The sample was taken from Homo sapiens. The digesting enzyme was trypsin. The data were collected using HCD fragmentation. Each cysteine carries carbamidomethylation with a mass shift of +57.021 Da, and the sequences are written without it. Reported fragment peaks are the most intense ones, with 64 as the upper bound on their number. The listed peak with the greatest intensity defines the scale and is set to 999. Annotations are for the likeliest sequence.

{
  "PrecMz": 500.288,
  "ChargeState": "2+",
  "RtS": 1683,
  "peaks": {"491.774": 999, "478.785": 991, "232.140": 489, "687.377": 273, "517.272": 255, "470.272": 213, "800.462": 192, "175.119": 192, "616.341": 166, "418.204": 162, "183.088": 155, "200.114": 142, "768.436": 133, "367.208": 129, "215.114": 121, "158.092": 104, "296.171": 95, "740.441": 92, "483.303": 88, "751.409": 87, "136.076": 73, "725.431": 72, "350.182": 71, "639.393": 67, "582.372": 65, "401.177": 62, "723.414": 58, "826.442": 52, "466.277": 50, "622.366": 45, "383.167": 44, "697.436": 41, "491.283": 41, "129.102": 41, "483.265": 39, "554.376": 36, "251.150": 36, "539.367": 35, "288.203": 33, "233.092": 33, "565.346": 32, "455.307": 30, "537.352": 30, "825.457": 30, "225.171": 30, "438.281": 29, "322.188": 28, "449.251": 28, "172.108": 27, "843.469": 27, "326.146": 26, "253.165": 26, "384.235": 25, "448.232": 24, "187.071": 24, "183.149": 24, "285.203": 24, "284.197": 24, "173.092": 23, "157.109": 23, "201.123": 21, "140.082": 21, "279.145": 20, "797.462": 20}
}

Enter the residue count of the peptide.
Number of residues: 9.

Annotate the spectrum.
491.774: precursor-NH3 2+ | 232.140: y(2) | 687.377: y(7) | 517.272: y(5) | 800.462: y(8) | 175.119: y(1) | 616.341: y(6) | 418.204: y(4) | 200.114: b(1) | 768.436: b(7) | 367.208: b(3)-NH3 | 215.114: y(2)-NH3 | 158.092: y(1)-NH3 | 296.171: b(2)-NH3 | 740.441: a(7) | 483.303: b(4) | 751.409: b(7)-NH3 | 639.393: b(6) | 582.372: b(5) | 401.177: y(4)-NH3 | 466.277: b(4)-NH3 | 622.366: b(6)-NH3 | 491.283: precursor-H2O 2+ | 554.376: a(5) | 565.346: b(5)-NH3 | 455.307: a(4) | 825.457: b(8) | 384.235: b(3) | 187.071: GE internal | 285.203: a(2) | 284.197: IAV internal | 157.109: y(1)-H2O | 797.462: a(8)

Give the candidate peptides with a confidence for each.
* [Carbamyl]-RIAVVGEGR, secure

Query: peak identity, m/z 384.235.
m/z 384.235 corresponds to b(3), i.e. the first 3 residues (RIA), charge 1+.

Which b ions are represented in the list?
b1, b3, b4, b5, b6, b7 and b8.

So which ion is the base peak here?
The peak at m/z 491.774 comes from precursor-NH3 2+, that is, the whole peptide after loss of ammonia.

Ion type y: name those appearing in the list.
y1, y2, y4, y5, y6, y7 and y8.